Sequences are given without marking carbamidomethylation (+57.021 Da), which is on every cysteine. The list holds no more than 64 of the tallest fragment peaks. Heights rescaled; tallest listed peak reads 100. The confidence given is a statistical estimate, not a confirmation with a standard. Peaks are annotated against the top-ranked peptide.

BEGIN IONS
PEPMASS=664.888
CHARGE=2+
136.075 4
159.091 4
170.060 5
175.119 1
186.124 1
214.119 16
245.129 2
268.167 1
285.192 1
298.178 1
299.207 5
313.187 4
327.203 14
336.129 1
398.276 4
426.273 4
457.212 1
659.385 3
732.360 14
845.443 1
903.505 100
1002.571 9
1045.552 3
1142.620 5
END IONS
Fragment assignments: {"y1+ +R": 175.119, "y6+": 659.385, "y8+ +PF": 903.505, "y9+ +V": 1002.571, "b3+ +GGV": 214.119, "b4+ +L": 327.203, "b5+ +V": 426.273, "a3+": 186.124, "a4+": 299.207, "a5+": 398.276, "int(PF)": 245.129}
Rank 1: GGVLVPFLQVSGR, probability 90%
Molecular formula: C61H101N17O16
Calculated mass: 1327.7612 Da
Share of listed intensity explained: 78%
Bonds covered: 5 of 12
Observed mass: 1327.761 Da
Order not shown by the fragments: G1-V3, P6-F7, L8-G12

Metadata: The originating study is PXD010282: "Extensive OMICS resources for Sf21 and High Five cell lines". The study's record names Spodoptera frugiperda and Trichoplusia ni. Proteogenomic resource study building genome assemblies and gene predictions for the insect cell lines Sf21 (Spodoptera frugiperda) and High Five (Trichoplusia ni). Deep proteomes of each cell line were acquired to validate predicted genes; there is no experimental treatment. The sample: strain: High Five; material: cells; extract: tryptic peptides, high pH reversed-phase prefractionated; method: MaxQuant Andromeda peak list, HCD FTMS. The peptides come from proteins digested with trypsin. Fragment peaks have been charge-reduced to 1+ wherever their charge could be determined.